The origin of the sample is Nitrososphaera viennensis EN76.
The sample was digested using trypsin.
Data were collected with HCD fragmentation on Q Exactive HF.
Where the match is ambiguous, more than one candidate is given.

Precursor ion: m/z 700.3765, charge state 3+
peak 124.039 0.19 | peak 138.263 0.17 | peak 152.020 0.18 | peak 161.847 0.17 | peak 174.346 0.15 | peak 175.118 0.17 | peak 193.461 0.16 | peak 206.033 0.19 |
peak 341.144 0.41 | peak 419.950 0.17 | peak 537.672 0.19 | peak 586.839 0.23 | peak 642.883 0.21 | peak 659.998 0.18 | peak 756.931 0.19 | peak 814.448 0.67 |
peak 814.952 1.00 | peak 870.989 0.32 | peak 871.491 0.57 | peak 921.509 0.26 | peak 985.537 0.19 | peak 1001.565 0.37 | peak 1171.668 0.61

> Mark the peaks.
ion	m/z
y1	175.118
y8	1001.565
y10	1171.668
y11^2	642.883
y13^2	756.931
y14^2	814.448
y15^2	870.989
y16^2	921.509
y18^2	985.537
b4-18	341.144
y14^2 13C	814.952
y15^2 13C	871.491

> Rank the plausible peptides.
EGATLDDILGLKVEDLLER 0.99

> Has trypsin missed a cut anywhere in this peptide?
Uncut after K12; total 1.

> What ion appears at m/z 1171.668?
The peak at m/z 1171.668 is y10: the last 10 residues (GLKVEDLLER), charge 1+.

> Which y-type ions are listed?
y1, y8, y10, y11, y13, y14, y15, y16 and y18.

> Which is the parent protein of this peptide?
Small ribosomal subunit protein uS4 (rps4p, A0A060HHK3), residues 85 to 103.